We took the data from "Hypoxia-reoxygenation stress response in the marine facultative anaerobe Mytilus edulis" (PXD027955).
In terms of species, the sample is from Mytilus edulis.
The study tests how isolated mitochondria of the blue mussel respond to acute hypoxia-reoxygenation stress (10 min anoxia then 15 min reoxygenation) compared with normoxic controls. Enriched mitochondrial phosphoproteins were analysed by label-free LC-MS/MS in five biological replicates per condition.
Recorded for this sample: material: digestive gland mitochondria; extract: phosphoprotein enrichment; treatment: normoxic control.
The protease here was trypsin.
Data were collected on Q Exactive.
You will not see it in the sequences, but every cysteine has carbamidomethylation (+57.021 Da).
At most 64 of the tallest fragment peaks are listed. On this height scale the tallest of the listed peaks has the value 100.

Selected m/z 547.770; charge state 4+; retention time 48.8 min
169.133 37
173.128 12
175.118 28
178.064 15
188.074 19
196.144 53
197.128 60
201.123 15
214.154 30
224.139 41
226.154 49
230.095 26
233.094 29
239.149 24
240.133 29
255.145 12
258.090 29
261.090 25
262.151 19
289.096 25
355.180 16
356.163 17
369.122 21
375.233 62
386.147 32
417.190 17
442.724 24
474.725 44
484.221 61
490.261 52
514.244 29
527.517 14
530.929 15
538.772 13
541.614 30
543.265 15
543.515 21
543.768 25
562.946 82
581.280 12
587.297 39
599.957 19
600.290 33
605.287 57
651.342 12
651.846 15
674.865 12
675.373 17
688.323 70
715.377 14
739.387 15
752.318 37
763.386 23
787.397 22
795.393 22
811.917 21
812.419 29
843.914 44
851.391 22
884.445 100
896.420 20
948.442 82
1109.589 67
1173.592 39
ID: QLMEPCQKPKPVM(ox)DDLSR [99%]
Modified residues: oxidation on M13 | Molecular formula: C91H154N26O30S3 | Explained intensity: 83% | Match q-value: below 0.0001 | Precursor neutral mass: 2187.051 Da | Order not fixed by the main ion series: Q1-E4
Annotation: [(175.118, "y1"), (262.151, "y2"), (375.233, "y3"), (490.261, "y4"), (605.287, "y5"), (752.318, "y6"), (851.391, "y7"), (948.442, "y8"), (474.725, "y8++"), (538.772, "y9++"), (1173.592, "y10"), (587.297, "y10++"), (651.342, "y11++"), (715.377, "y12++"), (795.393, "y13++"), (843.914, "y14++"), (562.946, "y14+++"), (688.323, "y6-CH4SO"), (787.397, "y7-CH4SO"), (417.190, "y7-H2O++"), (884.445, "y8-CH4SO"), (442.724, "y8-CH4SO++"), (1109.589, "y10-CH4SO"), (763.386, "y13-CH4SO++"), (811.917, "y14-CH4SO++"), (224.139, "b2-H2O"), (355.180, "b3-H2O"), (356.163, "b3-NH3"), (484.221, "b4-H2O"), (581.280, "b5-H2O"), (214.154, "a2"), (543.265, "precursor-H2O++++"), (543.515, "precursor-NH3++++"), (169.133, "internal-PV-CO"), (173.128, "internal-LS-CO"), (197.128, "internal-PV"), (201.123, "internal-LS"), (226.154, "internal-KP"), (230.095, "internal-PC-CO"), (233.094, "internal-ME-CO"), (258.090, "internal-PC"), (261.090, "internal-ME"), (289.096, "internal-CQ"), (386.147, "internal-PCQ"), (514.244, "internal-PCQK"), (739.387, "internal-PCQKPK"), (543.768, "precursor-NH3++++ 13C"), (651.846, "y11++ 13C"), (812.419, "y14-CH4SO++ 13C")]